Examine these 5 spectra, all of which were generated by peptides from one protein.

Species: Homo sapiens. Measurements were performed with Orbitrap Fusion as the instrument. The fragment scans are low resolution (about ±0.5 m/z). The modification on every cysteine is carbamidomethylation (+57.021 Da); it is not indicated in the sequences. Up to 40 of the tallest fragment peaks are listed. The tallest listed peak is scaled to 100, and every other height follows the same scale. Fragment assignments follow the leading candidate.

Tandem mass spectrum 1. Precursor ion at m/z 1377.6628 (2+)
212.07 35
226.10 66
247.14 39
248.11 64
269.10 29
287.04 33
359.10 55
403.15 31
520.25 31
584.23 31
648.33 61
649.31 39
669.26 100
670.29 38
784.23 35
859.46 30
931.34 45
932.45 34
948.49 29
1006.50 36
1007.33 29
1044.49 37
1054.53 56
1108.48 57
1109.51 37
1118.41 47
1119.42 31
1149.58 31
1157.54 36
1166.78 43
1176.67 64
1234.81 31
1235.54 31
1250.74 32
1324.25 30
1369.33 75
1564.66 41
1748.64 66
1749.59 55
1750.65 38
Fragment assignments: 403.15: y3+ +FTK(+8.01), 669.26: y5+ +HE, 784.23: y6+ +D, 931.34: y7+ +F, 1044.49: y8+ +I, 1564.66: y12+, 1748.64: y14+ +PS, 948.49: y15++ +F, 1118.41: y18++ +QPN, 1166.78: y19++ +P, 1234.81: y20++ +K(+8.01), 287.04: b3+ +ASQ, 520.25: b5+ +K(+8.01)P, 648.33: b6+ +Q, 859.46: b8+ +PN, 1006.50: b9+ +F, 1176.67: b20++, 269.10: b3-H2O+, 670.29: y5+ isotope, 932.45: y7+ isotope, 1007.33: b9+ isotope, 1749.59: y14+ isotope
Peptide call: ASQK(+8.01)PQPNFPSPEYMIFDHEFTK(+8.01), 99%

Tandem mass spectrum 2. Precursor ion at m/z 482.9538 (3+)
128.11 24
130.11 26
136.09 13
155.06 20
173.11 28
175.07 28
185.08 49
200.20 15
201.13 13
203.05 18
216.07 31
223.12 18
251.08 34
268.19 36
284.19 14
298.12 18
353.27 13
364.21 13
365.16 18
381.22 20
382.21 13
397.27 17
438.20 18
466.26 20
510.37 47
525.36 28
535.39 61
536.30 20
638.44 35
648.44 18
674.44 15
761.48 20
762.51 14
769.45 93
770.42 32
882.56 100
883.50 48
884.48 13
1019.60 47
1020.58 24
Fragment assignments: 185.08: y1+ +R(+10.01), 284.19: y2+ +V, 397.27: y3+ +L, 525.36: y4+ +Q, 638.44: y5+ +L, 769.45: y6+ +M, 882.56: y7+ +L, 1019.60: y8+ +H, 510.37: y8++, 674.44: y11++ +TNL, 298.12: b3-NH3+, 173.11: a2+, 770.42: y6+ isotope, 883.50: y7+ isotope, 1020.58: y8+ isotope
Peptide call: VTNLHLMLQLVR(+10.01), 99%

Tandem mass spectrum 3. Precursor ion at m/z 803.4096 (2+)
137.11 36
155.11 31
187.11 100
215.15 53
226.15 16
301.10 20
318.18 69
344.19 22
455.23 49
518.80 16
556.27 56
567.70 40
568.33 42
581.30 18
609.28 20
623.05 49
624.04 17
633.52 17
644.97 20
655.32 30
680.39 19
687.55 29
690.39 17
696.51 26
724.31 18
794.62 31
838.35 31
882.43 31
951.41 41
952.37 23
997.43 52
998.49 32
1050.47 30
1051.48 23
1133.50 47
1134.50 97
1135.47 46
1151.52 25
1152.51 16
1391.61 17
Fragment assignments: 155.11: y1+ +K(+8.01), 318.18: y2+ +Y, 455.23: y3+ +H, 556.27: y4+ +T, 655.32: y5+ +V, 882.43: y7+ +NI, 997.43: y8+ +D, 1134.50: y9+ +H, 567.70: y9++, 1391.61: y11+ +EQ, 696.51: y11++, 215.15: b2+ +TL, 344.19: b3+ +E, 609.28: b5+ +QH, 724.31: b6+ +D, 838.35: b7+ +N, 951.41: b8+ +I, 1050.47: b9+ +V, 1151.52: b10+ +T, 644.97: b11++ +H, 137.11: y1-H2O+, 301.10: y2-NH3+, 687.55: y11-H2O++, 1133.50: b10-H2O+, 187.11: a2+, 581.30: a5+, 794.62: precursor-H2O++, 952.37: b8+ isotope, 998.49: y8+ isotope, 1051.48: b9+ isotope, 1135.47: y9+ isotope, 1152.51: b10+ isotope
Peptide call: TLEQHDNIVTHYK(+8.01), 99%

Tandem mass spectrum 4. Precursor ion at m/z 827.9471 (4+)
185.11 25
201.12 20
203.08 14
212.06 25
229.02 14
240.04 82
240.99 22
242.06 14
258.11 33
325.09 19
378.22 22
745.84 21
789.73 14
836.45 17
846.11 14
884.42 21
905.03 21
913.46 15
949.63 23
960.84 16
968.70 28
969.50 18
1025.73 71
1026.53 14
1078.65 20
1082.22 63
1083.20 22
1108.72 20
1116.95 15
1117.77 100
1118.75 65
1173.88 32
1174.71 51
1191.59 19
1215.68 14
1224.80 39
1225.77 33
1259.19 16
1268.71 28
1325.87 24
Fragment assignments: 378.22: y3+ +SK(+8.01)K(+8.01), 836.45: y7+, 949.63: y8+ +L, 1078.65: y9+ +E, 1191.59: y10+ +L, 905.03: y15++, 1025.73: y17++ +LQ, 1082.22: y18++ +I, 1117.77: y19++ +A, 745.84: y19+++, 1224.80: y21++ +TI, 1268.71: y22++ +S, 258.11: b2+ +EQ, 1108.72: y19-H2O++, 1215.68: y21-H2O++, 1259.19: y22-H2O++, 240.04: b2-H2O+
Peptide call: EQLDSSNSTIAILQTEK(+8.01)DK(+8.01)LELEITDSK(+8.01)K(+8.01), 99%

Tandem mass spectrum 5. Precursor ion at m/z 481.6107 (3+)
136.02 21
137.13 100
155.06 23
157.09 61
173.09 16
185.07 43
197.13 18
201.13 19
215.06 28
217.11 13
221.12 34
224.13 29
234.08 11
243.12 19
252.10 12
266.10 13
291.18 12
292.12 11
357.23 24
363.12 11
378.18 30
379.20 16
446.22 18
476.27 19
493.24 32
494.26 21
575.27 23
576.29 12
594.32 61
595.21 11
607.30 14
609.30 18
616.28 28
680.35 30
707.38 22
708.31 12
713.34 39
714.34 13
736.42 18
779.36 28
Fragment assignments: 155.06: y1+ +K(+8.01), 291.18: y2+ +K(+8.01), 378.18: y3+ +S, 493.24: y4+ +D, 594.32: y5+ +T, 707.38: y6+ +I, 252.10: b2+ +DK(+8.01), 607.30: b5+ +LEL, 736.42: b6+ +E, 137.13: y1-H2O+, 234.08: b2-H2O+, 224.13: a2+, 595.21: y5+ isotope, 708.31: y6+ isotope
Peptide call: DK(+8.01)LELEITDSK(+8.01)K(+8.01), 99%

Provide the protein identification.
General vesicular transport factor p115 (USO1, O60763).

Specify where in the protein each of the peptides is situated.
VTNLHLMLQLVR (277-288), ASQKPQPNFPSPEYMIFDHEFTK (593-615), TLEQHDNIVTHYK (644-656), EQLDSSNSTIAILQTEKDKLELEITDSKK (876-904), DKLELEITDSKK (893-904).

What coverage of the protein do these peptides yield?
77 of its 962 residues (8%).